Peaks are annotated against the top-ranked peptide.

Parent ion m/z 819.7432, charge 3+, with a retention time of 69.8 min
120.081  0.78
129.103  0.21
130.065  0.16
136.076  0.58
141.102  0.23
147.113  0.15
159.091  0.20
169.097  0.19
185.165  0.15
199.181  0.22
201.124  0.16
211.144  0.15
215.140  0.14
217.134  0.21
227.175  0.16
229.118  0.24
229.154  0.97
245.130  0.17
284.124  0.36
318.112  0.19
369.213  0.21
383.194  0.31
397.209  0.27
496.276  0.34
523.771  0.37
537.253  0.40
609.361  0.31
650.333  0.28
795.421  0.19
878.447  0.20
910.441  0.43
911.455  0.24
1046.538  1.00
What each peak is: {"147.113": "y1", "537.253": "y5", "650.333": "y6", "878.447": "y8", "1046.538": "y10", "523.771": "y10++", "383.194": "b4", "496.276": "b5", "609.361": "b6", "795.421": "b8", "910.441": "b9", "129.103": "y1-H2O", "284.124": "internal PAD", "397.209": "internal PADI"}
Possible sequences: {"DPLGILDADLDSSVPADIISSTDK": "good"}
Modifications: none | Theoretical neutral mass: 2456.2170 Da | Error: -3.8 ppm | Explained intensity: 47% | Taxon: Mus musculus

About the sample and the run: The sample was taken from Mus musculus. The study examines how loss of complex I subunit NDUFS4, in a mouse model of Leigh syndrome, affects complex I structure, assembly and function. This dataset gives label-free relative quantification of proteins in kidney mitochondrial membranes from wild-type and ndufs4 knockout littermates, with repeated injections of one sample per genotype. The digesting enzyme was trypsin. Setup: Q Exactive HF, HCD.